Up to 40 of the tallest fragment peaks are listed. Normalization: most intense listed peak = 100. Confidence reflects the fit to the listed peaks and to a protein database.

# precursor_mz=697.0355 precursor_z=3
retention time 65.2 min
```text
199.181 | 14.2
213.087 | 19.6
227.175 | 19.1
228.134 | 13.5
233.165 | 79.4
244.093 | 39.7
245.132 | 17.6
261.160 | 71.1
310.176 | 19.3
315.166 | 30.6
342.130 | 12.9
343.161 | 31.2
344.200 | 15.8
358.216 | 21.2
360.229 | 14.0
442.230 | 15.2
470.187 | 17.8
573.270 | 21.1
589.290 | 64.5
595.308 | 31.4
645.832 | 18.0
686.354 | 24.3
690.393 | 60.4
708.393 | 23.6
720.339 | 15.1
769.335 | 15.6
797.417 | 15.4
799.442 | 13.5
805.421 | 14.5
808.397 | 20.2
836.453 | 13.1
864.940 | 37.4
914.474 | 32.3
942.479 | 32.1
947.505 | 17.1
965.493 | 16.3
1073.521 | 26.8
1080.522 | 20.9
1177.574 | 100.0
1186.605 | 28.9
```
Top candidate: GADVVMILLPDEQIADVYK
Reliability: 99%
Modifications: none | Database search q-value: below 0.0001 | Protein: Ketol-acid reductoisomerase (NADP(+)) (ilvC, Q0KCU2) | Residues: 72-90 | Residues whose order the peaks leave open: G1-D3, A15-V17, Y18-K19
Assignments:
```text
199.181 | 14.2 <internal IL-CO>
213.087 | 19.6 <internal PD>
227.175 | 19.1 <internal IL>
228.134 | 13.5 <unknown>
233.165 | 79.4 <unknown>
244.093 | 39.7 <b3>
245.132 | 17.6 <internal MI>
261.160 | 71.1 <unknown>
310.176 | 19.3 <y2>
315.166 | 30.6 <a4>
342.130 | 12.9 <internal PDE>
343.161 | 31.2 <b4>
344.200 | 15.8 <internal VMI>
358.216 | 21.2 <internal MIL>
360.229 | 14.0 <unknown>
442.230 | 15.2 <b5>
470.187 | 17.8 <internal PDEQ>
573.270 | 21.1 <b6>
589.290 | 64.5 <y10²⁺>
595.308 | 31.4 <y5>
645.832 | 18.0 <y11²⁺>
686.354 | 24.3 <b7>
690.393 | 60.4 <unknown>
708.393 | 23.6 <y6>
720.339 | 15.1 <unknown>
769.335 | 15.6 <unknown>
797.417 | 15.4 <unknown>
799.442 | 13.5 <b8>
805.421 | 14.5 <unknown>
808.397 | 20.2 <unknown>
836.453 | 13.1 <y7>
864.940 | 37.4 <unknown>
914.474 | 32.3 <unknown>
942.479 | 32.1 <unknown>
947.505 | 17.1 <unknown>
965.493 | 16.3 <y8>
1073.521 | 26.8 <unknown>
1080.522 | 20.9 <y9>
1177.574 | 100.0 <y10>
1186.605 | 28.9 <unknown>
```

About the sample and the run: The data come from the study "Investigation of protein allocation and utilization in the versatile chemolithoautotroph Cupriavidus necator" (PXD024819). Taxonomy: Cupriavidus necator H16. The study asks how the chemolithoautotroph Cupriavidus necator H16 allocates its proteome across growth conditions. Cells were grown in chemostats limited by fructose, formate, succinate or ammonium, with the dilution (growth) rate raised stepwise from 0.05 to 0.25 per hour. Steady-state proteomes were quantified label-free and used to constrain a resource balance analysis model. Experimental condition: strain: H16 (DSM 428); genome: GCA_000009285.2; material: whole cells; setting: chemostat steady state; medium: minimal medium, ammonium limitation (fructose carbon source); dilution rate: 0.25 per hour. The proteins underwent trypsin digestion. Peptides were fragmented with HCD and the spectra were recorded on Q Exactive HF.